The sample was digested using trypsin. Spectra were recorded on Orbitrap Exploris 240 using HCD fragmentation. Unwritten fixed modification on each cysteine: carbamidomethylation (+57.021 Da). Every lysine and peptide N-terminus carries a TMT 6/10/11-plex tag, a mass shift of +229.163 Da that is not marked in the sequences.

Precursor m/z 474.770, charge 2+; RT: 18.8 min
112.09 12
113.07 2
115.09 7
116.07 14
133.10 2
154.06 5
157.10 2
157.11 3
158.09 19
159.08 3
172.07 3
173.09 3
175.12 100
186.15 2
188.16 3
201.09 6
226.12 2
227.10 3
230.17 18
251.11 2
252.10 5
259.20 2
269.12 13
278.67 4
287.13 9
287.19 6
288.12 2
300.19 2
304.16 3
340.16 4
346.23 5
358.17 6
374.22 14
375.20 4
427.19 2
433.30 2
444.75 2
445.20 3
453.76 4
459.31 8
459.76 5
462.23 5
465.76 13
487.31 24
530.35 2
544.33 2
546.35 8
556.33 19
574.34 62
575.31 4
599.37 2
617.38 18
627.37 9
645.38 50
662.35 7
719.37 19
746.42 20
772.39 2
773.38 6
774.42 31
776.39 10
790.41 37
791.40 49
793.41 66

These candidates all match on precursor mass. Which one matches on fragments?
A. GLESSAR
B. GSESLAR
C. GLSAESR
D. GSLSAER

Pick D, GSLSAER.

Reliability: 99%
Explained peaks: immonium R-NH3 at 112.09 | y1-H2O+ at 157.11 | y1-NH3+ at 158.09 | int. SA at 159.08 | int. AE-CO at 173.09 | y1+ at 175.12 | int. AE at 201.09 | cleaved tag at 230.17 | a1+ at 259.20 | y2-NH3+ at 287.13 | b1+ at 287.19 | int. SAE at 288.12 | y2+ at 304.16 | a2+ at 346.23 | y3-NH3+ at 358.17 | b2+ at 374.22 | y3+ at 375.20 | y4-NH3+ at 445.20 | a3+ at 459.31 | y4+ at 462.23 | prec-H2O++ at 465.76 | b3+ at 487.31 | a4+ at 546.35 | b4-H2O+ at 556.33 | b4+ at 574.34 | a5+ at 617.38 | b5-H2O+ at 627.37 | b5+ at 645.38 | y6+ at 662.35 | a6+ at 746.42 | b6+ at 774.42